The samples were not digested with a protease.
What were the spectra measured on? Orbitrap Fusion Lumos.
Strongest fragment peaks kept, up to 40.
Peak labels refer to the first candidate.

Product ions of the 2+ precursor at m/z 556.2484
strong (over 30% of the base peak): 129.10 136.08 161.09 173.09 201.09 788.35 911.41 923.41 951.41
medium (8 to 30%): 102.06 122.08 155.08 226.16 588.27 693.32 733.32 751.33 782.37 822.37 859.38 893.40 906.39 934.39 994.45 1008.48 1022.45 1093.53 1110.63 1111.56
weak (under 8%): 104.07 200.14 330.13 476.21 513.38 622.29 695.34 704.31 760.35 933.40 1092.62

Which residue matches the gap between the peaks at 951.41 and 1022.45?
The peaks are 71.04 apart, matching alanine (A) with residue mass 71.04.

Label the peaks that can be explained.
- y(2) +AA, 161.09
- y(6), 695.34
- y(7) +S, 782.37
- y(8) +E, 911.41
- b(2) +AE, 201.09
- b(3) +E, 330.13
- b(7), 788.35
- b(8) +Y, 951.41
- b(8)(2+), 476.21
- b(9) +A, 1022.45
- y(8)-H2O, 893.40
- b(8)-H2O, 933.40
- b(8)-NH3, 934.39
- a(2), 173.09
- a(7), 760.35
- a(8), 923.41
- a(9), 994.45
- Imm-E, 102.06
- Imm-Y, 136.08

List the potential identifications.
AEESKNEYAA 99%

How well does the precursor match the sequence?
Theoretical m/z = 556.2487, thus error = -0.6 ppm.